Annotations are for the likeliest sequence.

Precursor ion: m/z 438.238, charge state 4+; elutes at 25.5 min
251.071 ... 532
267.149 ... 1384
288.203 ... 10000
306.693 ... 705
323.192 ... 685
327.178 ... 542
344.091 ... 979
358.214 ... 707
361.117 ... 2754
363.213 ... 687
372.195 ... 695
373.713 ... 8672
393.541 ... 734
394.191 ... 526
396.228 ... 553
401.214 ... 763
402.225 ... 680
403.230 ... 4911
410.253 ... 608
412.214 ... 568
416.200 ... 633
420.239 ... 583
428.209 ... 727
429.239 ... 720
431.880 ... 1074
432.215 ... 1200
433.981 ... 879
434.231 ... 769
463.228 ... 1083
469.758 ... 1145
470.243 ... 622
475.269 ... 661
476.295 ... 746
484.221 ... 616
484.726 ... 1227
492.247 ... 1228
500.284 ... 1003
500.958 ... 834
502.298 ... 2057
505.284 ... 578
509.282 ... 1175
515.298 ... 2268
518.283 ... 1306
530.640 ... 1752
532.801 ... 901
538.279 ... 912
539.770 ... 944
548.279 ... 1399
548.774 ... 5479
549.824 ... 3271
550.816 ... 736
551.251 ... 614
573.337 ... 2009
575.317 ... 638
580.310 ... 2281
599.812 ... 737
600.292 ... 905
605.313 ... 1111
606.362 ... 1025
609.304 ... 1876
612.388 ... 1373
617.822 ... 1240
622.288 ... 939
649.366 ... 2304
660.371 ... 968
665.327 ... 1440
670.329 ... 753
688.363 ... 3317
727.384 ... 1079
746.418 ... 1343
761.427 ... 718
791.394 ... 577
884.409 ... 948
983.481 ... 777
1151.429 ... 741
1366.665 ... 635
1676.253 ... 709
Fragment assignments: 288.203 (y2 +LR), 403.230 (y3 +D), 573.337 (y5 +GL), 688.363 (y6 +D), 469.758 (y8²⁺ +HL), 518.283 (y9²⁺ +P), 530.640 (y14³⁺), 361.117 (b3 +C[Carbamidomethyl]AE), 617.822 (b11²⁺), 412.214 (b11³⁺), 509.282 (y9-H2O²⁺), 609.304 (b11-NH3²⁺), 433.981 (parent-NH3⁴⁺), 363.213 (internal KPH), 463.228 (internal PHLD), 434.231 (parent-NH3⁴⁺+i)
Leading candidate: C[Carbamidomethyl]AELLKPHLDGLDLR 0.99
Mods: carbamidomethylation on C1 | Theoretical neutral mass: 1748.9243 Da | Protein: Polyketide synthase type I (MXAN_3621, Q1D6B5) | Position in protein: 600-614 | Organism: Myxococcus xanthus | Observed mass: 1748.923 Da

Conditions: This one is from Myxococcus xanthus DK 1622. Recorded for this sample: strain: DK1622 background; material: cells. Protein cleavage by trypsin. Instrument = Orbitrap Exploris 480; fragmentation = HCD.